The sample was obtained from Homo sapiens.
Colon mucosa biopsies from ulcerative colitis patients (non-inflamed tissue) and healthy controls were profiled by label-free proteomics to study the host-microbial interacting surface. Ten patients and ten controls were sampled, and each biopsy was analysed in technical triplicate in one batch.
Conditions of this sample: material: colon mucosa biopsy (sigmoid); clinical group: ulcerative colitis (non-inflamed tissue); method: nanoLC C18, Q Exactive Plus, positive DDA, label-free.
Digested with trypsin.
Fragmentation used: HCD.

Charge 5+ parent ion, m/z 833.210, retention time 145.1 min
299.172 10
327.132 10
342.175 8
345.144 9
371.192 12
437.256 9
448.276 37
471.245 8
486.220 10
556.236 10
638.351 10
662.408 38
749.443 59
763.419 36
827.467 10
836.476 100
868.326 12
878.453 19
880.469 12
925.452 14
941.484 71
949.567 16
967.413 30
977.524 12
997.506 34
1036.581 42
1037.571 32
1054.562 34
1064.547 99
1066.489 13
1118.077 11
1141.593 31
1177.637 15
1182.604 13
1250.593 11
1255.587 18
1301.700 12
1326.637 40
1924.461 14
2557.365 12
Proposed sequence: VQWKVDNALQSGNSQESVTEQDSKDSTYSLSSTLTLSK as its M+1 isotope
Conf.: 80%
Peaks accounted for:
* 836.48 = y8
* 941.48 = b8
* 749.44 = y7
* 1036.58 = y10
* 662.41 = y6
* 448.28 = y4
* 1054.56 = b9
* 949.57 = y9
* 925.45 = b25^3+
* 1182.60 = b10
* 299.17 = int. NAL
* 471.25 = b8^2+